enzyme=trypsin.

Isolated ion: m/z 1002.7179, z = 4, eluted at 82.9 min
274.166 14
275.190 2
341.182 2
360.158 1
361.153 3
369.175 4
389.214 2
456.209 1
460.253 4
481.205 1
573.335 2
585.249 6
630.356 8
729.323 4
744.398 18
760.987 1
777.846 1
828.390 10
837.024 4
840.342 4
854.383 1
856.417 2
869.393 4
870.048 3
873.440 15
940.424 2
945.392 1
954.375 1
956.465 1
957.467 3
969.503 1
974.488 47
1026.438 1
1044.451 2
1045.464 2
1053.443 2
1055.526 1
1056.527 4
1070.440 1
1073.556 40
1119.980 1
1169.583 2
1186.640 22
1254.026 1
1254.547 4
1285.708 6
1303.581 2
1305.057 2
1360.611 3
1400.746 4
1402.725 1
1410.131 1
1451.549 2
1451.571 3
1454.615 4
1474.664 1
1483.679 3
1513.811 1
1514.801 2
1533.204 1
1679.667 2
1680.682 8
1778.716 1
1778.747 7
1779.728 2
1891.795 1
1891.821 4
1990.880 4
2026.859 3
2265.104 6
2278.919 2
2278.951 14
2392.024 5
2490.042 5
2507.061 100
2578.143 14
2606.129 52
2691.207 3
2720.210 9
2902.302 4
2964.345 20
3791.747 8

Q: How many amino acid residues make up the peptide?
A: Peptide length = 36 residues.

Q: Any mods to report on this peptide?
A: Yes, the following: deamidation on N4, carbamidomethylation on C8 and carbamidomethylation on C13.

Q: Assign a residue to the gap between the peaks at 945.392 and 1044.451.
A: The difference is 99.059, which corresponds to valine (V), residue mass 99.068.

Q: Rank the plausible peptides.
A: TDPN[Deamidated]GVSC[Carbamidomethyl]IVPMC[Carbamidomethyl]THVDQTEHDLDVIVTENGLADVR
Reliability: 0.90

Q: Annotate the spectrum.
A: [(974.488, "y(9)+"), (1073.556, "y(10)+"), (1186.640, "y(11)+"), (2964.345, "y(26)+"), (744.398, "y(7)+"), (873.440, "y(8)+"), (630.356, "y(6)+"), (3791.747, "y(34)+"), (1285.708, "y(12)+"), (585.249, "b(6)+"), (460.253, "y(4)+"), (1254.547, "b(12)-H2O+"), (369.175, "int. PN[Deamidated]GV"), (1056.527, "y(10)-NH3+"), (1400.746, "y(13)+"), (361.153, "int. SC[Carbamidomethyl]I"), (957.467, "y(9)-NH3+"), (870.048, "b(23)+++"), (1045.464, "b(10)+ iso1"), (389.214, "y(3)+"), (1044.451, "b(10)+"), (573.335, "y(5)+"), (1169.583, "y(21)++"), (856.417, "y(8)-NH3+"), (945.392, "b(9)+"), (456.209, "int. PN[Deamidated]GVS"), (481.205, "int. HDLD"), (1513.811, "y(14)+")]

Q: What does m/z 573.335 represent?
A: m/z 573.335 is identified as y(5)+, representing the last 5 residues (LADVR), charge 1+.